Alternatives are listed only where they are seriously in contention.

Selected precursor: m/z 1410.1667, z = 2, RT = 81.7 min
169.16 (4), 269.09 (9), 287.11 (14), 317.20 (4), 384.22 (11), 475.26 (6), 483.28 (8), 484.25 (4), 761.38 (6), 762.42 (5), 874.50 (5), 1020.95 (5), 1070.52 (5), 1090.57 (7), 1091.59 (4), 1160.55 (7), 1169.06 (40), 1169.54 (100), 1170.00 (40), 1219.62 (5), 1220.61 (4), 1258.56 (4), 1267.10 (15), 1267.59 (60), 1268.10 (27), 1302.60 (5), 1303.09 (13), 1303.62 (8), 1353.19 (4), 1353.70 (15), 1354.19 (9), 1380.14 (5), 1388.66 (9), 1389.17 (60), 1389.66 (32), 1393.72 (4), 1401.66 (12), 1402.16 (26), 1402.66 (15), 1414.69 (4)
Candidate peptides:
1. [Carbamyl]-ATAPVPTVGEGYGYGHESELSQASAAAR [less likely, 35%]
Neutral mass: 2818.319 Da
What each peak is:
269.09 → b3-H2O
287.11 → b3
317.20 → y3
384.22 → b4
475.26 → y5
483.28 → b5
761.38 → y8
874.50 → y9
1090.57 → y11
1091.59 → y11 13C
1169.54 → y23^2+
1219.62 → y12
1220.61 → y12 13C
1267.59 → y25^2+
1303.09 → y26^2+
1353.19 → y27^2+
1388.66 → b14-H2O

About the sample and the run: Organism of origin: Homo sapiens. Enzyme: trypsin. Data were collected with HCD fragmentation on Orbitrap Fusion Lumos. Fragment masses are of low resolution, good to about 0.5 m/z.